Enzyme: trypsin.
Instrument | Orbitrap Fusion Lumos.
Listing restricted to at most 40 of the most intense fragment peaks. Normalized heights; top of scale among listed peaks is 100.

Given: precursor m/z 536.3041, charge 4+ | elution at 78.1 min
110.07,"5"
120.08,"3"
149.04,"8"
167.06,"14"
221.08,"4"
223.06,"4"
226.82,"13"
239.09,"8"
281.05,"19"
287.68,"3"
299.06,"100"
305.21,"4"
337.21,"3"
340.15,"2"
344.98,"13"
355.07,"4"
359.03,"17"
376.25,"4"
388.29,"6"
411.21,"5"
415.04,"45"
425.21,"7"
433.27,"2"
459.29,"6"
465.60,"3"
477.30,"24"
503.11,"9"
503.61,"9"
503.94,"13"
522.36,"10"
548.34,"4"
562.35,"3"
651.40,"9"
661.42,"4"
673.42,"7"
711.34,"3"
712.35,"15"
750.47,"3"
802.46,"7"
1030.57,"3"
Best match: [TMTpro]-ATPVELDFSQVEK[TMTpro]A, 0.99
PTMs: a TMTpro tag on the N-terminus and a TMTpro tag on K13 | Matched intensity: 19% | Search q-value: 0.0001 | Precursor neutral mass: 2141.187 Da | Order not fixed by the main ion series: P3-V4, L6-D7, F8-Q10, K13-A14
Fragment ions:
m/z 522.36: y2
m/z 651.40: y3
m/z 750.47: y4
m/z 376.25: b1
m/z 477.30: b2
m/z 673.42: b4
m/z 802.46: b5
m/z 1030.57: b7
m/z 459.29: b2-H2O
m/z 120.08: imm(F)
m/z 305.21: intact tag